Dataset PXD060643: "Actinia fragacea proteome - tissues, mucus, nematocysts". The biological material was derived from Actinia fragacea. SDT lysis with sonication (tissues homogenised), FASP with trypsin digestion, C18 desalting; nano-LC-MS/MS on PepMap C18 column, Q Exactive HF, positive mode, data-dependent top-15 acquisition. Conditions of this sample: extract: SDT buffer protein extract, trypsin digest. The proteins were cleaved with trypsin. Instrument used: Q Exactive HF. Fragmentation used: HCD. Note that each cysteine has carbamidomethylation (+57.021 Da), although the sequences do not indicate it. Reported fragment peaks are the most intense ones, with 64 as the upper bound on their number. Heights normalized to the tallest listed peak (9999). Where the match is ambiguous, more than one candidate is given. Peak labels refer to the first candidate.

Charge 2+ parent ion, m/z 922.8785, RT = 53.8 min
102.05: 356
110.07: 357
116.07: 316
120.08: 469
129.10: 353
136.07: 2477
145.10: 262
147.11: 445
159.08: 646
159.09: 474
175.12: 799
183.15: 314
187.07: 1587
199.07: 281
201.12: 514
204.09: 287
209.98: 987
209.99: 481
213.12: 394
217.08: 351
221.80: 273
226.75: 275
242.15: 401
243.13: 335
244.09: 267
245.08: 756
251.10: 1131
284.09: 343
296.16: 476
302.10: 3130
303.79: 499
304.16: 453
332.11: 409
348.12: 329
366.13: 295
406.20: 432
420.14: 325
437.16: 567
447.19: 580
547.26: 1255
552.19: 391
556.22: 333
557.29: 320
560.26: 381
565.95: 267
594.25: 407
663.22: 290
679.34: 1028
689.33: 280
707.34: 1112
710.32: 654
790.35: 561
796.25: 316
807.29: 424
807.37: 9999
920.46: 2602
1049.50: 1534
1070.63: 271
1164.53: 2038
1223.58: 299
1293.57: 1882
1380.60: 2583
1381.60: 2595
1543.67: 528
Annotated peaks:
  102.05 immonium E
  136.07 immonium Y
  159.08 a2
  159.09 immonium W
  175.12 y1
  187.07 b2
  199.07 internal-SE-H2O
  217.08 internal-SE
  243.13 internal-EL
  245.08 internal-ED
  251.10 internal-YS
  284.09 b3-H2O
  302.10 b3
  304.16 y2
  332.11 internal-SED
  348.12 internal-DYS-H2O
  366.13 internal-DYS
  547.26 y4
  552.19 b5
  663.22 b6-H2O
  710.32 y5
  790.35 y6-NH3
  807.37 y6
  920.46 y7
  1049.50 y8
  1164.53 y9
  1293.57 y10
  1380.60 y11
  1381.60 y11 isotope
  1543.67 y12
ID: GEDYSEDELPYGWER
Match confidence: secure, 99%
Formula: C81H109N19O31
Theoretical neutral mass: 1843.7537 Da
Share of listed intensity explained: 74%
Cleavages seen: 12 of 14
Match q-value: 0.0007
Order not shown by the fragments: G1-E2, G12-W13